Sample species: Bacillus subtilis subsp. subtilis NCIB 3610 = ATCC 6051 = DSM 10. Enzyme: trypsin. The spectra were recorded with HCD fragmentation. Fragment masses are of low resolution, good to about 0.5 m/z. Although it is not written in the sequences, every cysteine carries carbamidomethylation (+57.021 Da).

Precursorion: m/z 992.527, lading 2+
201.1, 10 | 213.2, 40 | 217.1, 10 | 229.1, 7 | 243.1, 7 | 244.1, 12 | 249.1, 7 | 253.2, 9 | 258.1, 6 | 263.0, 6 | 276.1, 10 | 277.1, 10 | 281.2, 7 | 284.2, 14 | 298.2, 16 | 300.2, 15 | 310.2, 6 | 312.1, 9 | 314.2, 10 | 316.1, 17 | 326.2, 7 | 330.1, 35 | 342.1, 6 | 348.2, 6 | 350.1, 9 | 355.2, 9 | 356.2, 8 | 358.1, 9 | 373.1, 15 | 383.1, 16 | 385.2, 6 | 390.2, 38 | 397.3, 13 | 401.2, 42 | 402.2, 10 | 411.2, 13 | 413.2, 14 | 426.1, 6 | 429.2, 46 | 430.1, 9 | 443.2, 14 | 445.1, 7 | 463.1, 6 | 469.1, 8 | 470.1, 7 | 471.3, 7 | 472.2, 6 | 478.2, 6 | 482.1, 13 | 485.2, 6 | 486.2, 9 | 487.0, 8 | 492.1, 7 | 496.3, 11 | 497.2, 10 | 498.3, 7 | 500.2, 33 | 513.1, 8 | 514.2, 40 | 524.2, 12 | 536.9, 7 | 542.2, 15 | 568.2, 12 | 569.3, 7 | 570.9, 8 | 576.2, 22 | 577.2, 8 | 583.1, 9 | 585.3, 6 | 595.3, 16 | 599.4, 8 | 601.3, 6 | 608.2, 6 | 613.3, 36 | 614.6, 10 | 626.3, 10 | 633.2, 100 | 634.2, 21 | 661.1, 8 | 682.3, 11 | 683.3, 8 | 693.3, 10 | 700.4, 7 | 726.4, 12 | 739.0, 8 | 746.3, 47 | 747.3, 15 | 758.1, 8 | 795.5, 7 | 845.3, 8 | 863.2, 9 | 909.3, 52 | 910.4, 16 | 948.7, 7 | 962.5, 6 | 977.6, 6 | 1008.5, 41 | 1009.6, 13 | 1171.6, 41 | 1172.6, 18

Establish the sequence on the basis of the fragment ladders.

A neutral mass of 1983.039 Da follows from the precursor at m/z 992.527 with charge 2+.

With water plus a proton (19.018) as the starting point, the y ladder from the C-terminus reads:
y2 276.1: +257.1 = possibly A + W, or C(+57.02) + P, or E + K/Q, or R + T (order not shown)
y3 390.2: +114.1 = N
y4 576.2: +186.0 = W
y5 633.2: +57.0 = G
y6 746.3: +113.1 = L/I
y7 909.3: +163.0 = Y
y8 1008.5: +99.2 = V
y9 1171.6: +163.1 = Y
Last y ion to whole peptide (MH+): 812.4 = an unread stretch

From the N-terminus, the b series, with one proton (1.007) as its origin:
b2 213.2: +212.2 = possibly D + P, or L/I + V (order not shown)
b3 314.2: +101.0 = T
b4 429.2: +115.0 = D
b5 542.2: +113.0 = L/I
b6 613.3: +71.1 = A
b7 726.4: +113.1 = L/I

b 726.4 plus y 1171.6 differs from the neutral mass plus two protons by 87.1 = S

Combined: (212.2 Da)TDLALSYVYLGWN(257.1 Da). These steps give only the mass of each gap. I and L are not distinguished.

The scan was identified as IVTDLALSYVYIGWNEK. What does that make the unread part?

212.2 Da is IV, whose residues add up to 212.152.
257.1 Da is EK, whose residues add up to 257.138.
The peptide's calculated mass is 1983.035 Da.

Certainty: almost certain
Interpreted peaks:
213.2	b2
258.1	y2-18
276.1	y2
314.2	b3
373.1	y3-17
390.2	y3
401.2	a4
411.2	b4-18
429.2	b4
430.1	b4 M+1
514.2	a5
524.2	b5-18
542.2	b5
576.2	y4
577.2	y4 M+1
585.3	a6
595.3	b6-18
613.3	b6
633.2	y5
634.2	y5 M+1
726.4	b7
746.3	y6
747.3	y6 M+1
795.5	b8-18
909.3	y7
910.4	y7 M+1
1008.5	y8
1009.6	y8 M+1
1171.6	y9
1172.6	y9 M+1